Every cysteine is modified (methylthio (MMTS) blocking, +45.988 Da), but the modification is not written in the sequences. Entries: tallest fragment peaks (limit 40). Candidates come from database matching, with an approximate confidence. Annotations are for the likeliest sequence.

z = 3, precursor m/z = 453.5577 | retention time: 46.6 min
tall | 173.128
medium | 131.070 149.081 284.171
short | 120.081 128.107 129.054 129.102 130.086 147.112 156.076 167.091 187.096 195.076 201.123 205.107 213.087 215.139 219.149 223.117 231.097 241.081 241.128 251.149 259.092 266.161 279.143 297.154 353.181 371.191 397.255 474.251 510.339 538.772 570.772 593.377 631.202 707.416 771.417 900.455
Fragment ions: [(147.112, "y1"), (284.171, "y2"), (397.255, "y3"), (510.339, "y4"), (771.417, "y6"), (900.455, "y7"), (201.123, "b2"), (129.102, "y1-H2O"), (130.086, "y1-NH3"), (266.161, "y2-H2O"), (593.377, "y5-CH4SO"), (707.416, "y6-CH4SO"), (570.772, "y9-H2O 2+"), (173.128, "a2"), (231.097, "int EE-CO"), (241.081, "int EE-H2O"), (251.149, "int LH"), (259.092, "int EE")]
Peptide matches: {"SLEEENM[+15.9949]ILHK": 0.99}
Elemental formula: C57H95N15O21S
Precursor mass error: -2.6 ppm
Precursor neutral mass: 1357.651 Da
Residues the ladder does not order: S1-L2, N6-M7

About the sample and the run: organism=Marchantia polymorpha. Protein digestion was performed with trypsin. Peptides were fragmented with HCD and the spectra were recorded on Orbitrap Exploris 480.